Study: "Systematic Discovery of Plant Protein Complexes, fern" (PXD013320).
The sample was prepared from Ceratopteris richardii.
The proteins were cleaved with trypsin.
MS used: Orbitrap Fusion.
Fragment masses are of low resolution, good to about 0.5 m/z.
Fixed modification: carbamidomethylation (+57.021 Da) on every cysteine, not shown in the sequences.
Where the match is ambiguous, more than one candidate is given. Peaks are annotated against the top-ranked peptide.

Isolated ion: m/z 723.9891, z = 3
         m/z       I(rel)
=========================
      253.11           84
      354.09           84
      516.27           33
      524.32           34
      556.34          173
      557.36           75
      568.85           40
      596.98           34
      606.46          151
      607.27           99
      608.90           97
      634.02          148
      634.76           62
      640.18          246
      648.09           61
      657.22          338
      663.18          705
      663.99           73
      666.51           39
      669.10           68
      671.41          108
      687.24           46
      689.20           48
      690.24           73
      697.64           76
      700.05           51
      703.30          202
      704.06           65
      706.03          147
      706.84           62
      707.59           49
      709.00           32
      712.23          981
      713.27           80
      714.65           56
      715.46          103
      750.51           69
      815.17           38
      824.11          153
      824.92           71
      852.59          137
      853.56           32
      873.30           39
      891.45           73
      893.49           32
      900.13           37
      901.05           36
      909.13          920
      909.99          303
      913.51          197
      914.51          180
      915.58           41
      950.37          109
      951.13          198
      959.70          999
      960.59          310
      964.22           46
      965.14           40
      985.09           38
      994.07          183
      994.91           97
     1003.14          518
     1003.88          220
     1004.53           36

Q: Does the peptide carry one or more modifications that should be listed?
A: Yes, the peptide has oxidation on M14.

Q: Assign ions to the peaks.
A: 959.70 b17^2; 909.13 y16^2 or b16^2; 1003.14 b18^2; 640.18 b17^3; 994.07 b18-H2O^2; 824.11 b14^2; 606.46 b16^3; 852.59 b15^2; 950.37 b17-H2O^2; 671.41 y6 or b11^2; 354.09 y3 or b3; 253.11 y2; 750.51 b13^2; 700.05 b12^2; 687.24 b5; 524.32 y5

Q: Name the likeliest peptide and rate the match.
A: SHEWFKPEGDQGTM(+15.99)GLTSF [very strong, 99%]

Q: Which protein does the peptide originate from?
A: Glycine cleavage system H protein (KP509_26G032600, A0A8T2RLT7), residues 90 to 108 (shared; other genes: 1).

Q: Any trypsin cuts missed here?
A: No missed sites.

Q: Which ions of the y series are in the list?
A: y2 and y5.

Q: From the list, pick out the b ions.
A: b5, b12, b13, b14, b15, b16, b17 and b18.